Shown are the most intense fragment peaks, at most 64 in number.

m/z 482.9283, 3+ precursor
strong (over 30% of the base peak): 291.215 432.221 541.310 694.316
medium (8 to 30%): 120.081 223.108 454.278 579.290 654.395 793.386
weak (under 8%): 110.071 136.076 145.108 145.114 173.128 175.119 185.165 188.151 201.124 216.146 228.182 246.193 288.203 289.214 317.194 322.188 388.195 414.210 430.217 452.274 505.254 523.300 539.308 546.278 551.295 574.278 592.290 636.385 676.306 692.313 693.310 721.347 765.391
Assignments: 120.081: F immonium | 136.076: Y immonium | 145.108: whole tag | 173.128: int LS-CO | 188.151: a1 | 201.124: int LS | 216.146: b1 | 291.215: y1 | 317.194: b2 | 414.210: b3-H2O | 432.221: b3 | 454.278: y2 | 523.300: y3-H2O | 541.310: y3 | 551.295: a4 | 579.290: b4 | 636.385: y4-H2O | 654.395: y4 | 676.306: b5-H2O | 694.316: b5 | 765.391: a6 | 793.386: b6
Best candidate: (itraq4)-ATDFDVLSYK(itraq4) [confident, 99%]
Mass error: -1.0 ppm
Share of listed intensity explained: 89%
Taxon: Mus musculus
Measured neutral mass: 1445.763 Da
Order taken from the database: none

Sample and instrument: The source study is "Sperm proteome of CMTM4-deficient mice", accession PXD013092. Organism of origin: Mus musculus. Sample conditions: material: sperm; itraq mix: Cmtm4 knockout and wild type. The digestion used trypsin. Instrument used: Q Exactive.